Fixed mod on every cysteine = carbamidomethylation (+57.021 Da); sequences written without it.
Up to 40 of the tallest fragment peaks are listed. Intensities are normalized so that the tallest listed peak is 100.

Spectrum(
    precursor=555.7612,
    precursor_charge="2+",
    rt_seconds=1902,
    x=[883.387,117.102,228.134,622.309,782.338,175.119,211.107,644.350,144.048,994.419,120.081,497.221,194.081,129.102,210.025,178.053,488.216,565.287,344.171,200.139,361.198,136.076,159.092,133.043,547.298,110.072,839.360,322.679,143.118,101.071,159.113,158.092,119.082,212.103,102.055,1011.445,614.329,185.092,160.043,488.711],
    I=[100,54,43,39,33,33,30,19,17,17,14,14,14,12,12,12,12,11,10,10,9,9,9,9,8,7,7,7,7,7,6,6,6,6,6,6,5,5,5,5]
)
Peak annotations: 175.119 y1, 361.198 y2, 565.287 y4, 622.309 y5, 782.338 y6, 883.387 y7, 1011.445 y8, 228.134 b2, 158.092 y1-17, 344.171 y2-17, 994.419 y8-17, 497.221 y8-18^2, 211.107 b2-17, 200.139 a2, 101.071 imm. Q, 120.081 imm. F, 133.043 imm. C(cam), 159.092 imm. W
Proposed peptides:
1. VQTCGGFWR, 99%
Chemical formula: C49H71N15O13S; Calculated mass: 1109.5076 Da; Bond coverage: 7 of 8; Precursor neutral mass: 1109.508 Da

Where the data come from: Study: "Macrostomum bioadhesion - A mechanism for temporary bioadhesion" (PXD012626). The sample comes from Macrostomum lignano. Sample details: strain: DV1; material: adhesive footprints. Peptides were produced with trypsin as the protease. The instrument was Q Exactive, and the fragmentation method was HCD.